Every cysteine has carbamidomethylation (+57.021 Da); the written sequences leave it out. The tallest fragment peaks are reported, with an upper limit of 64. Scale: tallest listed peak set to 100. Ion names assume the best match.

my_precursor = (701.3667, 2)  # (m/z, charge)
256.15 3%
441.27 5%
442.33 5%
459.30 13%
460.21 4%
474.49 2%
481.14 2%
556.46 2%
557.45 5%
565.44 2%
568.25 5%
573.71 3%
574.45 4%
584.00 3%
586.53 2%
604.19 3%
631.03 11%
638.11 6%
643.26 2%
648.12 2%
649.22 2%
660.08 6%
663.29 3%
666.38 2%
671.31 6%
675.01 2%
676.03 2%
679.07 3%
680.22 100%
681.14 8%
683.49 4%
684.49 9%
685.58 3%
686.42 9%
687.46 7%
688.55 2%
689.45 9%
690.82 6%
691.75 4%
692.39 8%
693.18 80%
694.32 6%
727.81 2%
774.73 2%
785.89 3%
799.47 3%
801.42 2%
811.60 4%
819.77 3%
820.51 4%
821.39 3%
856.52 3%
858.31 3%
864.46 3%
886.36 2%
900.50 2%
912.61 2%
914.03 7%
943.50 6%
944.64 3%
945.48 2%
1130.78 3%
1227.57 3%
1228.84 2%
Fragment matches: no assignments
Possible peptides: no peptide assigned

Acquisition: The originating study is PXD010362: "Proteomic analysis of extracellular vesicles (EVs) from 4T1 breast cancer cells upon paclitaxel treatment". The sample derives from Mus musculus. Conditions of this sample: strain: 4T1; material: extracellular vesicles; treatment: vehicle (cremophor); time: 72 h; medium: EV-depleted medium with 5% FBS. Analysis was carried out on LTQ Orbitrap Elite. Fragment masses are of low resolution, good to about 0.5 m/z.